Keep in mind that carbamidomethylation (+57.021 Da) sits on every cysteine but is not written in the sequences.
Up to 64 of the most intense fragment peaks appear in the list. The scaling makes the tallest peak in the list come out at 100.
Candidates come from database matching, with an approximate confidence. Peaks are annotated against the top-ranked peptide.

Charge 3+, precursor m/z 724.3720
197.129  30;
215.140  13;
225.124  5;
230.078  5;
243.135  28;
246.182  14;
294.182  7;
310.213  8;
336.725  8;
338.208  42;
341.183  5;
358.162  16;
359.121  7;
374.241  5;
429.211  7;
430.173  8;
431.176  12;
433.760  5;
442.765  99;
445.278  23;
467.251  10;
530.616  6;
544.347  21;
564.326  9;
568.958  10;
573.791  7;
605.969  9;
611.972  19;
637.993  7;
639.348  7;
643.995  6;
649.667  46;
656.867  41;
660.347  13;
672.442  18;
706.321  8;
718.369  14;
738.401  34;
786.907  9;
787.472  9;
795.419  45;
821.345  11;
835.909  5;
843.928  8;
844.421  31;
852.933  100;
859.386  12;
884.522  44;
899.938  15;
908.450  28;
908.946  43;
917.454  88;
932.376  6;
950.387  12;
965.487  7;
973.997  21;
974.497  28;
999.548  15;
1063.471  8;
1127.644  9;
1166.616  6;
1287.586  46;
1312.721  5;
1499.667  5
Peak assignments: {"246.182": "y2 +VK", "374.241": "y3 +Q", "445.278": "y4 +A", "544.347": "y5 +V", "672.442": "y6 +K", "336.725": "y6 2+", "787.472": "y7 +D", "884.522": "y8 +P", "442.765": "y8 2+", "999.548": "y9 +D", "1127.644": "y10 +K", "564.326": "y10 2+", "1312.721": "y12 +GQ", "656.867": "y12 2+", "738.401": "y13 2+ +Y", "795.419": "y14 2+ +N", "852.933": "y15 2+ +D", "917.454": "y16 2+ +E", "611.972": "y16 3+", "973.997": "y17 2+ +L", "649.667": "y17 3+", "225.124": "b2 +(pyro)-QI", "338.208": "b3 +L", "467.251": "b4 +E", "859.386": "b7 +DNY", "1287.586": "b11", "1499.667": "b13 +PD", "433.760": "y8-H2O 2+", "786.907": "y14-NH3 2+", "843.928": "y15-H2O 2+", "844.421": "y15-NH3 2+", "908.450": "y16-H2O 2+", "908.946": "y16-NH3 2+", "965.487": "y17-NH3 2+", "197.129": "a2", "310.213": "a3", "718.369": "parent-H2O 3+", "215.140": "int. LE-CO", "230.078": "int. DN", "243.135": "int. LE", "341.183": "int. KDP", "358.162": "int. LED", "359.121": "int. EDN", "429.211": "int. GQKD", "639.348": "int. PDKVAQ", "974.497": "y17 2+ iso1"}
Possible identities:
1. (pyro)-QILEDNYGQKDPDKVAQVK	99%
Modified residues: cyclisation to pyroglutamate on the N-terminus
Molecular formula: C95H151N25O33
Calculated mass: 2170.0906 Da
From protein: Farnesyl pyrophosphate synthase (Fdps, A0A9J7HAE3)
Residues: 351-369
Species: Cricetulus griseus
Neutral mass: 2170.094 Da
Order not fixed by the main ion series: Q1-I2, G8-Q9, V18-K19

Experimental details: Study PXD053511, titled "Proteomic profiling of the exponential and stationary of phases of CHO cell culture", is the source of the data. Material from Cricetulus griseus was analysed. A non-antibody-producing CHO-K1GS cell line was grown in shake flasks to compare the proteome of exponential and stationary growth phases. Cells were harvested at 96 h (exponential, n = 4 flasks) and at 168 h (stationary, n = 4 flasks) after seeding. Conditions of this sample: strain: CHO-K1GS (non-antibody producing); material: cell pellet; medium: CD FortiCHO with 4 mM L-glutamine; treatment: cycloheximide before harvest; dose: 100 µg/ml for 5 min; time: 96 h (exponential phase). The sample was digested using trypsin. Fragment spectra were generated by HCD and measured on Orbitrap Eclipse.